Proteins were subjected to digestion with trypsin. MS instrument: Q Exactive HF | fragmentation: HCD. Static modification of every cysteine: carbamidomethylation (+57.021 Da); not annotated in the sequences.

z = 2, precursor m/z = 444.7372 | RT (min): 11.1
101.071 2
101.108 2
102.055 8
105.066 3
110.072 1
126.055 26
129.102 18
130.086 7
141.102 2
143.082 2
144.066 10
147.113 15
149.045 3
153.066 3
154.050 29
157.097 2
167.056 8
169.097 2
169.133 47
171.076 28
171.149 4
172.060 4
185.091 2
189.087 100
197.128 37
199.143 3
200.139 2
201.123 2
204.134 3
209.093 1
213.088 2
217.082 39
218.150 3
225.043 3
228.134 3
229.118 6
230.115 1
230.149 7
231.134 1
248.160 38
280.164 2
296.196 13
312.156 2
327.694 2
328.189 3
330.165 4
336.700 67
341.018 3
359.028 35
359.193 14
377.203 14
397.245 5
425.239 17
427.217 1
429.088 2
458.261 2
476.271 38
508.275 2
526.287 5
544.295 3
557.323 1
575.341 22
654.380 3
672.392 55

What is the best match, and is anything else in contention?
SEPVVETK - 0.99

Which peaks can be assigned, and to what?
- immonium K, 101.11
- immonium E, 102.06
- y1-H2O, 129.10
- y1-NH3, 130.09
- y1, 147.11
- int(PV-CO), 169.13
- int(VV-CO), 171.15
- a2, 189.09
- int(PV), 197.13
- int(VV), 199.14
- int(VE-CO), 201.12
- b2, 217.08
- int(VE), 229.12
- y2-H2O, 230.15
- y2-NH3, 231.13
- y2, 248.16
- int(PVV), 296.20
- int(VET-H2O), 312.16
- y6-H2O(2+), 327.69
- y6-NH3(2+), 328.19
- int(VET), 330.17
- y6(2+), 336.70
- y3-H2O, 359.19
- y3, 377.20
- int(EPVV), 425.24
- y4-H2O, 458.26
- y4, 476.27
- int(PVVET), 526.29
- y5-H2O, 557.32
- y5, 575.34
- y6-H2O, 654.38
- y6, 672.39

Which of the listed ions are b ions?
b2.

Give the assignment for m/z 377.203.
At m/z 377.203 the ion is y3, which denotes the last 3 residues (ETK), charge 1+.